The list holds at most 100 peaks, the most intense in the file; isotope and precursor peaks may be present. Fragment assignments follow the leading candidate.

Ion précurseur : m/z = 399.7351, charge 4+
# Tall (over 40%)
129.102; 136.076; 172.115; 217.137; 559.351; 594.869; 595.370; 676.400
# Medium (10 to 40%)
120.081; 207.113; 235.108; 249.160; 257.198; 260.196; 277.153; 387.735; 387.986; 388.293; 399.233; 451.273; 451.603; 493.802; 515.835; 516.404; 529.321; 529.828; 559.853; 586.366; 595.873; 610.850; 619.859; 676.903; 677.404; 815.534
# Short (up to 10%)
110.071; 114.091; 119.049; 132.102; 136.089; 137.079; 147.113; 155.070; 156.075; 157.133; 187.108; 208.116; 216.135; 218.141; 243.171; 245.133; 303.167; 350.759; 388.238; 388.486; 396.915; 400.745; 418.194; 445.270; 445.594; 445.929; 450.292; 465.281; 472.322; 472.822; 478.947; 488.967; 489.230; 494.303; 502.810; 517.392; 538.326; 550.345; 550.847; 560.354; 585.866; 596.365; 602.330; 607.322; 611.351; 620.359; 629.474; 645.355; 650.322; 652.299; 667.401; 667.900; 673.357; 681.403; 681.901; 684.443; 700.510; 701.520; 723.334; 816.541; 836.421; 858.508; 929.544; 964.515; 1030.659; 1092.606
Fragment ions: imm(Y) at 136.076; a2 at 217.137; y11^2+ at 594.869; y10^2+ at 559.351; y11^2+ M+1 at 595.370; y12^2+ at 676.400; internal YA-CO at 207.113; internal IY-CO at 249.160; y10^2+ M+1 at 559.853; y2 at 260.196; y12^2+ M+1 at 676.903; y11^2+ M+2 at 595.873; internal YA at 235.108; y12^3+ at 451.273; y7 at 815.534; y3 at 388.293; internal IY at 277.153; y9^2+ at 515.835; y12^2+ M+2 at 677.404; internal KK at 257.198; y11-NH3^2+ at 586.366; y11-H2O^2+ at 585.866; a2 M+1 at 218.141; y10^2+ M+2 at 560.354; y6^2+ at 350.759; y8^2+ at 472.322; b2 at 245.133; y10-NH3^2+ at 550.847; y6 at 700.510; imm(Y) M+1 at 137.079; y10-H2O^2+ at 550.345; y13^3+ at 488.967; y7 M+1 at 816.541; y11^3+ at 396.915; y8^2+ M+1 at 472.822; y1 at 132.102; y1-H2O at 114.091; internal YA-CO M+1 at 208.116; internal SK at 216.135; y5 at 629.474; y2-NH3 at 243.171; y12-NH3^2+ at 667.900; y6 M+1 at 701.520; y12-H2O^2+ at 667.401; internal SSK at 303.167; internal SSKD at 418.194; y9 at 1030.659
Sequence: MIYASSKDAIKKKL
Probability: 99%
Other contenders: none
Modified residues: none | Elemental formula: C72H126N18O20S | Monoisotopic mass: 1594.9116 Da | Precursor error: -0.2 ppm | Matched intensity: 65% | Cleavages seen: 12 of 13 | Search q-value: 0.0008 | Protein: Cofilin-1 (CFL1, P23528) | Protein positions: 115-128 | Organism: Homo sapiens | Stretches of unproven order: I10-K11

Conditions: The study covers Escherichia coli and Homo sapiens. Experimental condition: strain: A549; material: cells. The samples were not digested with a protease. Mass spectrometer Orbitrap Exploris 480, fragmentation HCD.